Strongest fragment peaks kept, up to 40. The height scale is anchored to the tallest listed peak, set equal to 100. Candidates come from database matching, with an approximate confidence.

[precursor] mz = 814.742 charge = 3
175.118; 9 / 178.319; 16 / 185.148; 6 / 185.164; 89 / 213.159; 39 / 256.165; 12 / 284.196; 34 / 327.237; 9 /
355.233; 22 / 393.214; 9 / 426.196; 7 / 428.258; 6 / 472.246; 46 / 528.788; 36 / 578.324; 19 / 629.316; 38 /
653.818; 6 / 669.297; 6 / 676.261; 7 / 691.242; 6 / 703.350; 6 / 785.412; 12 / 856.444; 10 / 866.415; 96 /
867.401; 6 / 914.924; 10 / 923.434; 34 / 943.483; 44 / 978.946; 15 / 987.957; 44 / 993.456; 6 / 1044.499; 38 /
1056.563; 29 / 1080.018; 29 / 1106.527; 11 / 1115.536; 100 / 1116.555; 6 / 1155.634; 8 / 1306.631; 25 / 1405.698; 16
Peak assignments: {"y_1 +R": 175.12, "y_5": 629.32, "y_6 +R": 785.41, "y_6(2+)": 393.21, "y_7 +A": 856.44, "y_8 +S": 943.48, "y_8(2+)": 472.25, "y_9 +I": 1056.56, "y_9(2+)": 528.79, "y_10 +V": 1155.63, "y_10(2+)": 578.32, "y_11 +C[Trioxidation]": 1306.63, "y_11(2+)": 653.82, "y_12 +V": 1405.70, "y_12(2+)": 703.35, "y_15(2+) +PND": 866.42, "y_16(2+) +N": 923.43, "y_17(2+) +E": 987.96, "y_18(2+) +I": 1044.50, "y_19(2+) +A": 1080.02, "y_20(2+) +A": 1115.54, "b_2 +VI": 213.16, "b_3 +A": 284.20, "b_4 +A": 355.23, "y_16-17(2+)": 914.92, "y_17-18(2+)": 978.95, "y_20-18(2+)": 1106.53, "a_2": 185.16, "a_4": 327.24, "internal IAA": 256.17, "internal PNDV": 426.20, "internal ISAR": 428.26, "internal PNDVC[Trioxidation]V": 676.26}
Sequence: VIAAIENPNDVC[Trioxidation]VISARPYGHR
Reliability: high, 90%
Other candidates: none
Chemical formula: C104H168N32O34S
Calculated mass: 2441.2121 Da
Intensity explained: 95%
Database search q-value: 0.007
Observed mass: 2441.204 Da

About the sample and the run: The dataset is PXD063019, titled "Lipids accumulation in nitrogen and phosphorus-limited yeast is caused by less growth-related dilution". The study covers Yarrowia lipolytica and Rhodotorula toruloides. The sample: strain: IFO0880; material: cells; method: label-free data-dependent acquisition, Orbitrap Fusion Lumos. Protease: trypsin. Fragmentation technique: HCD.